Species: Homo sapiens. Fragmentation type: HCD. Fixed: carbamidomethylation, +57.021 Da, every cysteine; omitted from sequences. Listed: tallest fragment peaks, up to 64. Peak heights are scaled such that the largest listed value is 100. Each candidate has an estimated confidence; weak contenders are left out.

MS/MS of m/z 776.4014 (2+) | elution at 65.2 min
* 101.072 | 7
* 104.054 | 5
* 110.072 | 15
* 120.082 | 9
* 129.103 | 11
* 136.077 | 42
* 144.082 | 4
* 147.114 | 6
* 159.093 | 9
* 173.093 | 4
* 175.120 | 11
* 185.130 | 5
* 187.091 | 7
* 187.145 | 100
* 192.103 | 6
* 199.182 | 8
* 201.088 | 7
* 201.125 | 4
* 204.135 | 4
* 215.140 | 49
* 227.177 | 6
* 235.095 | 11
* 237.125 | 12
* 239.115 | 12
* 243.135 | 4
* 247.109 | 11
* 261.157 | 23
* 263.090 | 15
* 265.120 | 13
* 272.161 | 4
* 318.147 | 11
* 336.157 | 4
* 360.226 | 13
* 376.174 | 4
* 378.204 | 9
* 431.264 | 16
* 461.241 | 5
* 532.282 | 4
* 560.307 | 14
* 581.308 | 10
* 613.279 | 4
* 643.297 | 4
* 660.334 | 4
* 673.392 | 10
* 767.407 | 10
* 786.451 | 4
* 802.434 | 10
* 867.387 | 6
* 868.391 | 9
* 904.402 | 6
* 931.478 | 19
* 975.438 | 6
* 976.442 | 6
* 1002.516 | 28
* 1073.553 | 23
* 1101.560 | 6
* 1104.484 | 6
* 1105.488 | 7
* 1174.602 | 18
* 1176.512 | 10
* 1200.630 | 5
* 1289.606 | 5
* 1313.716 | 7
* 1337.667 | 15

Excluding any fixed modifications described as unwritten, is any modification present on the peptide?
Nope.

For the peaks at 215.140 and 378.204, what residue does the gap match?
It works out to 163.064, which fits tyrosine (Y) (residue mass 163.063).

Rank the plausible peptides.
TIYTAAEEIEAVGGK
ID confidence: 0.99

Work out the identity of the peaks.
y1-18	129.103
imm Y	136.077
y1	147.114
internal TA	173.093
a2	187.145
internal AE	201.088
y2	204.135
b2	215.140
internal YT-28	237.125
internal EI	243.135
internal YT-18	247.109
y3	261.157
internal YT	265.120
internal YTA-18	318.147
internal YTA	336.157
y4	360.226
b3	378.204
y5	431.264
b4-18	461.241
b5-18	532.282
y6	560.307
y13-18^2	660.334
y7	673.392
y8	802.434
y9	931.478
y10	1002.516
y11	1073.553
y12	1174.602
y13	1337.667

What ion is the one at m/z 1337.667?
Ion y13 is the peak at m/z 1337.667: the last 13 residues (YTAAEEIEAVGGK), charge 1+.

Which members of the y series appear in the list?
y1, y2, y3, y4, y5, y6, y7, y8, y9, y10, y11, y12 and y13.

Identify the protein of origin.
Hydroxysteroid dehydrogenase-like protein 2 (HSDL2, Q6YN16), residues 53 to 67.